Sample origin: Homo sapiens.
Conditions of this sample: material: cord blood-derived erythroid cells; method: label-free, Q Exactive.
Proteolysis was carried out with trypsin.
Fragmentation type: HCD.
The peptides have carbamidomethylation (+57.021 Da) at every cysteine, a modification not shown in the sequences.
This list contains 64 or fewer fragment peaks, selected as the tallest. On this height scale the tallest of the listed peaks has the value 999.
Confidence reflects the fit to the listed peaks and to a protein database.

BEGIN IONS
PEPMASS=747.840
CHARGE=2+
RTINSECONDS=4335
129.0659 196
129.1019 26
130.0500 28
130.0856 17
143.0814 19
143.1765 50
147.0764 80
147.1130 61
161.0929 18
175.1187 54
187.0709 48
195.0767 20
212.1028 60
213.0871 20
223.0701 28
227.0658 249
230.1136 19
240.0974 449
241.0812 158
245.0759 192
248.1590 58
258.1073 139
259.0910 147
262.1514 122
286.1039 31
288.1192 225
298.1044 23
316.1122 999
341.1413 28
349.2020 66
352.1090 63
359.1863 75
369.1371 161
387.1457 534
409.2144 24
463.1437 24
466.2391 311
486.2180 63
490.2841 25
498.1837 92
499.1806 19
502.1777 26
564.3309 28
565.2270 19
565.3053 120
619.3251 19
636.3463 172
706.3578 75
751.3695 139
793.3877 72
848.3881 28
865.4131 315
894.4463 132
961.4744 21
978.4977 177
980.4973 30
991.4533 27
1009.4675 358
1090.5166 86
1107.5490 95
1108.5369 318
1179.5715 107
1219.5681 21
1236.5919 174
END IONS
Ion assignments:
  175.1187 y1 +R
  262.1514 y2 +S
  409.2144 y3 +F
  466.2391 y4 +G
  565.3053 y5 +V
  636.3463 y6 +A
  751.3695 y7 +D
  865.4131 y8 +N
  978.4977 y9 +L
  1107.5490 y10 +E
  1236.5919 y11 +E
  258.1073 b2 +EQ
  387.1457 b3 +E
  619.3251 y6-NH3
  848.3881 y8-NH3
  961.4744 y9-NH3
  1090.5166 y10-NH3
  1219.5681 y11-NH3
  240.0974 b2-H2O
  241.0812 b2-NH3
  369.1371 b3-H2O
  498.1837 b4-H2O
  230.1136 a2
  187.0709 int. DA
  259.0910 int. EE
  486.2180 int. EELN
Top hit: EQEELNDAVGFSR via the M+1 peak (high)
Modifications: none
Elemental formula: C62H96N18O25
Explained intensity: 49%
Protein match: Poly(A)-specific ribonuclease PARN (PARN, O95453)
Residues: 260-272
Neutral mass: 1493.665 Da (M+1 peak)
Order not shown by the fragments: E1-Q2